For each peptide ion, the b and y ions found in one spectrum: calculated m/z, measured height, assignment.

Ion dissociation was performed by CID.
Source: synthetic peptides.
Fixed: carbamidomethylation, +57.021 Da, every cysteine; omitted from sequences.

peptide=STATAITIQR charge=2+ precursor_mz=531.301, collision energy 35
<peaks>
(175.119,10) = y(1)
(189.087,7) = b(2)
(260.124,2) = b(3)
(303.178,28) = y(2)
(351.219,2) = y(6)²⁺
(361.172,17) = b(4)
(401.743,8) = y(7)²⁺
(416.262,32) = y(3)
(432.209,31) = b(5)
(437.261,20) = y(8)²⁺
(517.309,98) = y(4)
(545.293,25) = b(6)
(630.393,100) = y(5)
(646.341,14) = b(7)
(701.430,37) = y(6)
(759.425,8) = b(8)
(802.478,34) = y(7)
(873.515,23) = y(8)
(887.483,8) = b(9)
</peaks>

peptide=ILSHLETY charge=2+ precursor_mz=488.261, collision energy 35
<peaks>
(182.081,49) = y(1)
(226.137,1) = b(4)²⁺
(227.175,17) = b(2)
(282.679,1) = b(5)²⁺
(283.129,53) = y(2)
(314.207,1) = b(3)
(331.661,1) = y(5)²⁺
(347.200,1) = b(6)²⁺
(375.177,2) = y(6)²⁺
(397.724,12) = b(7)²⁺
(412.171,2) = y(3)
(431.719,1) = y(7)²⁺
(451.266,6) = b(4)
(525.255,3) = y(4)
(564.350,9) = b(5)
(662.314,1) = y(5)
(693.393,74) = b(6)
(749.346,60) = y(6)
(794.441,100) = b(7)
(862.430,9) = y(7)
</peaks>

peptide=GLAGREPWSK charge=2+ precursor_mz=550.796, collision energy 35
<peaks>
(171.113,8) = b(2)
(228.140,1) = b(5)²⁺
(234.145,31) = y(2)
(242.150,3) = b(3)
(292.661,1) = b(6)²⁺
(299.171,1) = b(4)
(341.188,1) = b(7)²⁺
(401.714,2) = y(6)²⁺
(420.224,15) = y(3)
(430.225,15) = y(7)²⁺
(434.227,3) = b(8)²⁺
(455.272,15) = b(5)
(465.743,74) = y(8)²⁺
(477.743,13) = b(9)²⁺
(517.277,93) = y(4)
(522.285,9) = y(9)²⁺
(584.315,100) = b(6)
(646.320,7) = y(5)
(681.368,10) = b(7)
(802.421,6) = y(6)
(859.442,26) = y(7)
(867.447,91) = b(8)
(930.479,43) = y(8)
(954.479,50) = b(9)
</peaks>

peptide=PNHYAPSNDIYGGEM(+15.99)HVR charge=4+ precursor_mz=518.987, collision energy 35
<peaks>
(175.085,2) = b(3)²⁺
(175.119,2) = y(1)
(206.127,1) = y(3)²⁺
(212.103,1) = b(2)
(229.780,2) = y(5)³⁺
(248.787,2) = y(6)³⁺
(256.616,3) = b(4)²⁺
(274.187,2) = y(2)
(279.644,3) = y(4)²⁺
(292.135,11) = b(5)²⁺
(322.148,2) = y(8)³⁺
(340.661,5) = b(6)²⁺
(344.166,2) = y(5)²⁺
(349.162,4) = b(3)
(359.843,5) = y(9)³⁺
(372.677,4) = y(6)²⁺
(384.177,5) = b(7)²⁺
(401.187,22) = y(7)²⁺
(411.246,3) = y(3)
(436.200,4) = y(11)³⁺
(441.199,10) = b(8)²⁺
(465.210,5) = y(12)³⁺
(482.719,100) = y(8)²⁺
(497.561,96) = y(13)³⁺
(498.712,47) = b(9)²⁺
(512.225,10) = b(4)
(521.240,1) = y(14)³⁺
(539.261,23) = y(9)²⁺
(555.254,22) = b(10)²⁺
(558.282,4) = y(4)
(575.595,4) = y(15)³⁺
(583.262,29) = b(5)
(596.774,18) = y(10)²⁺
(600.586,3) = b(16)³⁺
(621.281,4) = y(16)³⁺
(633.609,2) = b(17)³⁺
(636.786,6) = b(11)²⁺
(653.796,16) = y(11)²⁺
(659.295,2) = y(17)³⁺
(665.297,8) = b(12)²⁺
(680.315,2) = b(6)
(687.324,2) = y(5)
(693.807,2) = b(13)²⁺
(697.312,9) = y(12)²⁺
(744.346,1) = y(6)
(745.838,31) = y(13)²⁺
(758.329,1) = b(14)²⁺
(767.347,3) = b(7)
(781.357,1) = y(14)²⁺
(801.367,3) = y(7)
(862.888,1) = y(15)²⁺
(881.390,2) = b(8)
(900.376,1) = b(16)²⁺
(949.910,1) = b(17)²⁺
(964.431,1) = y(8)
(988.439,1) = y(17)²⁺
(996.417,4) = b(9)
(1109.501,1) = b(10)
(1272.564,1) = b(11)
</peaks>

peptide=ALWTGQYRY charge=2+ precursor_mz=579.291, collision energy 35
<peaks>
(182.081,2) = y(1)
(185.128,4) = b(2)
(315.156,1) = y(4)²⁺
(338.182,7) = y(2)
(343.666,1) = y(5)²⁺
(371.208,10) = b(3)
(394.190,1) = y(6)²⁺
(472.255,19) = b(4)
(487.230,100) = y(7)²⁺
(488.754,23) = b(8)²⁺
(501.246,12) = y(3)
(529.277,4) = b(5)
(543.772,3) = y(8)²⁺
(629.304,8) = y(4)
(657.336,6) = b(6)
(686.326,39) = y(5)
(787.373,37) = y(6)
(820.399,4) = b(7)
(973.453,21) = y(7)
(976.500,10) = b(8)
(1086.537,1) = y(8)
</peaks>

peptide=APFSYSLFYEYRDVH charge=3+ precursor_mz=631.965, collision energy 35
<peaks>
(255.145,17) = y(2)
(316.166,3) = b(3)
(345.172,7) = y(5)²⁺
(370.172,2) = y(3)
(403.198,6) = b(4)
(409.693,1) = y(6)²⁺
(491.225,5) = y(7)²⁺
(526.273,3) = y(4)
(564.759,6) = y(8)²⁺
(566.261,10) = b(5)
(621.301,8) = y(9)²⁺
(653.293,2) = b(6)
(664.817,38) = y(10)²⁺
(689.337,5) = y(5)
(746.349,68) = y(11)²⁺
(762.862,2) = b(12)²⁺
(766.377,3) = b(7)
(789.865,64) = y(12)²⁺
(818.379,5) = y(6)
(820.375,100) = b(13)²⁺
(863.399,97) = y(13)²⁺
(869.909,13) = b(14)²⁺
(911.925,3) = y(14)²⁺
(913.445,3) = b(8)
(981.442,4) = y(7)
(1076.509,1) = b(9)
(1128.511,1) = y(8)
(1205.551,2) = b(10)
(1241.595,1) = y(9)
(1328.627,1) = y(10)
(1368.615,1) = b(11)
</peaks>

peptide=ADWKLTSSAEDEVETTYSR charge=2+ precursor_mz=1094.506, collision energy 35
<peaks>
(373.151,2) = b(3)
(425.214,3) = y(3)
(480.743,1) = b(9)²⁺
(501.246,1) = b(4)
(526.262,3) = y(4)
(545.264,1) = b(10)²⁺
(614.330,7) = b(5)
(627.310,8) = y(5)
(650.289,1) = y(11)²⁺
(667.299,1) = b(12)²⁺
(715.377,5) = b(6)
(737.321,1) = y(13)²⁺
(756.352,13) = y(6)
(781.354,1) = b(14)²⁺
(787.844,1) = y(14)²⁺
(802.409,3) = b(7)
(831.878,1) = b(15)²⁺
(844.386,1) = y(15)²⁺
(855.421,9) = y(7)
(882.402,1) = b(16)²⁺
(889.441,3) = b(8)
(908.434,8) = y(16)²⁺
(960.479,6) = b(9)
(984.463,19) = y(8)
(1001.474,100) = y(17)²⁺
(1007.450,1) = b(18)²⁺
(1099.490,2) = y(9)
(1204.548,10) = b(11)
(1228.533,9) = y(10)
(1299.570,13) = y(11)
(1333.591,3) = b(12)
(1386.602,16) = y(12)
(1432.659,3) = b(13)
(1473.634,16) = y(13)
(1561.702,3) = b(14)
(1574.682,19) = y(14)
(1662.749,1) = b(15)
(1687.766,12) = y(15)
(1763.797,1) = b(16)
(1815.861,1) = y(16)
(1926.860,1) = b(17)
</peaks>

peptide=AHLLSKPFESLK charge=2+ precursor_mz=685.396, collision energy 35
<peaks>
(209.103,32) = b(2)
(260.197,3) = y(2)
(322.187,94) = b(3)
(325.703,1) = b(6)²⁺
(347.229,12) = y(3)
(360.700,1) = y(6)²⁺
(374.229,7) = b(7)²⁺
(435.271,31) = b(4)
(447.763,1) = b(8)²⁺
(468.263,4) = y(8)²⁺
(476.271,18) = y(4)
(512.285,2) = b(9)²⁺
(522.303,30) = b(5)
(555.801,12) = b(10)²⁺
(581.348,44) = y(10)²⁺
(612.343,9) = b(11)²⁺
(623.340,6) = y(5)
(649.877,14) = y(11)²⁺
(650.398,43) = b(6)
(720.393,86) = y(6)
(747.451,1) = b(7)
(848.488,35) = y(7)
(894.520,5) = b(8)
(935.520,100) = y(8)
(1023.562,14) = b(9)
(1048.604,99) = y(9)
(1110.594,17) = b(10)
(1161.688,79) = y(10)
(1223.678,16) = b(11)
</peaks>